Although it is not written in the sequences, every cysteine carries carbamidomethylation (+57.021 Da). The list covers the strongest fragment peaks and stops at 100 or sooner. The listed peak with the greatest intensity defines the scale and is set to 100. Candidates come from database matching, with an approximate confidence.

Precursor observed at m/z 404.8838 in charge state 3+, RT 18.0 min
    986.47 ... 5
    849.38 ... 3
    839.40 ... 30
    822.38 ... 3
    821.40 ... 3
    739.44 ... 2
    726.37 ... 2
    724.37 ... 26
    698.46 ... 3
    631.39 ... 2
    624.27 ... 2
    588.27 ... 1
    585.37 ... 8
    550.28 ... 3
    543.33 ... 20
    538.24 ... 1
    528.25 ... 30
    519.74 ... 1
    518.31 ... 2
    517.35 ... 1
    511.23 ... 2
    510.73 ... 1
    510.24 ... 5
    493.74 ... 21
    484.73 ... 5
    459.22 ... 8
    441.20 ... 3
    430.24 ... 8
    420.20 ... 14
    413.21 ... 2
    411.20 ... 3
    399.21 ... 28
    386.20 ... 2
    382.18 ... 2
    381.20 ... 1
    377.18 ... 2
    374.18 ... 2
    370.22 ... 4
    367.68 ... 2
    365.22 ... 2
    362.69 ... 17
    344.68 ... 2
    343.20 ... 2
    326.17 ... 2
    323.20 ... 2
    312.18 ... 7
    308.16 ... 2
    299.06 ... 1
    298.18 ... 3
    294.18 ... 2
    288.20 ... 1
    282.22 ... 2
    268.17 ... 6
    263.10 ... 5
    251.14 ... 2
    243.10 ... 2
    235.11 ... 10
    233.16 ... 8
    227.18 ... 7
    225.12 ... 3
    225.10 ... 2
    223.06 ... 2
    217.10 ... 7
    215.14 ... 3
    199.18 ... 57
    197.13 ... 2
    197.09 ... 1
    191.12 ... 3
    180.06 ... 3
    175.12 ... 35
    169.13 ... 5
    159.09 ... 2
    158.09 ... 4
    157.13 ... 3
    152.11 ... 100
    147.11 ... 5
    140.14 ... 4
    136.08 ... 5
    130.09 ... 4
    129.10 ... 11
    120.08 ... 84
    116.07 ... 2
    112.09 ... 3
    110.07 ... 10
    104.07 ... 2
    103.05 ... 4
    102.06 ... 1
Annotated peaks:
| m/z | ion |
|---|---|
| 175.12 | y1 |
| 399.21 | y3 |
| 528.25 | y4 |
| 724.37 | y5 |
| 362.69 | y5++ |
| 839.40 | y6 |
| 420.20 | y6++ |
| 986.47 | y7 |
| 493.74 | y7++ |
| 550.28 | y8++ |
| 227.18 | b2 |
| 343.20 | b5++ |
| 158.09 | y1-NH3 |
| 381.20 | y3-H2O |
| 382.18 | y3-NH3 |
| 510.24 | y4-H2O |
| 511.23 | y4-NH3 |
| 821.40 | y6-H2O |
| 822.38 | y6-NH3 |
| 411.20 | y6-H2O++ |
| 484.73 | y7-H2O++ |
| 199.18 | a2 |
| 225.10 | int. SH |
| 235.11 | int. FD-CO |
| 263.10 | int. FD |
| 298.18 | int. K(cr)E-CO |
| 308.16 | int. K(cr)E-H2O |
| 326.17 | int. K(cr)E |
| 459.22 | int. FDK(cr) |
| 588.27 | int. FDK(cr)E |
| 102.06 | E immonium |
| 110.07 | H immonium |
| 112.09 | R-NH3 immonium |
| 120.08 | F immonium |
Call: LIFDK(cr)ESHR
Posterior probability: 99%
PTMs: crotonylation on K5
Molecular formula: C55H85N15O16
Mass error: -0.2 ppm
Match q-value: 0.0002
Organism: Escherichia coli
Residues whose order the peaks leave open: S7-H8

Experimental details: Source organism: Escherichia coli. Enzyme: trypsin. Fragmentation: HCD; instrument: Q Exactive.